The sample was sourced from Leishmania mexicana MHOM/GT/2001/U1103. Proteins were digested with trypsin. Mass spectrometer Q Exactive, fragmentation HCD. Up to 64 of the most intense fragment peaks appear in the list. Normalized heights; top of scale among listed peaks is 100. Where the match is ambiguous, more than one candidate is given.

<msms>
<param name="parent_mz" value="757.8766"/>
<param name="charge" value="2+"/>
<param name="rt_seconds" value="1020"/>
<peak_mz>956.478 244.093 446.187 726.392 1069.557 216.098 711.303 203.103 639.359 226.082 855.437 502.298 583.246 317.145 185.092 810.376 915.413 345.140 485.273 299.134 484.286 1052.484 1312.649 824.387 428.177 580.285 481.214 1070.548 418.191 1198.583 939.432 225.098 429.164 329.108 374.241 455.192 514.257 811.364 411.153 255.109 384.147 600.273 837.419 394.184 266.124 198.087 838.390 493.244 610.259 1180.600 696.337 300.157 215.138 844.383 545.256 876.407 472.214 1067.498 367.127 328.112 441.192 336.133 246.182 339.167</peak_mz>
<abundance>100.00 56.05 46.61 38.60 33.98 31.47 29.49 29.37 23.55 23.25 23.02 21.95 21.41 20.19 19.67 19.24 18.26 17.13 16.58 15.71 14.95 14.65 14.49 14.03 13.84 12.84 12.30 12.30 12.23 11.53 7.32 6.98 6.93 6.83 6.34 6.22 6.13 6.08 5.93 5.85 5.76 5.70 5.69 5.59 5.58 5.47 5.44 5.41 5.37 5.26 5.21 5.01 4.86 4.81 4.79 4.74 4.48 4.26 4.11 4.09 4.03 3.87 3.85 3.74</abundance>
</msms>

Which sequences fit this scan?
{"TTNEITESHQQVK": 0.99}

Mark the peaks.
- 246.182: y2 +VK
- 374.241: y3 +Q
- 502.298: y4 +Q
- 639.359: y5 +H
- 726.392: y6 +S
- 855.437: y7 +E
- 956.478: y8 +T
- 1069.557: y9 +I
- 1312.649: y11 +NE
- 203.103: b2 +TT
- 317.145: b3 +N
- 446.187: b4 +E
- 876.407: b8
- 484.286: y4-H2O
- 485.273: y4-NH3
- 837.419: y7-H2O
- 838.390: y7-NH3
- 1180.600: y10-H2O
- 185.092: b2-H2O
- 299.134: b3-H2O
- 428.177: b4-H2O
- 429.164: b4-NH3
- 418.191: a4
- 198.087: int TN-H2O
- 215.138: int IT
- 216.098: int TN
- 225.098: int SH
- 226.082: int NE-H2O
- 244.093: int NE
- 266.124: int HQ
- 345.140: int TNE
- 394.184: int HQQ
- 455.192: int TESH
- 481.214: int SHQQ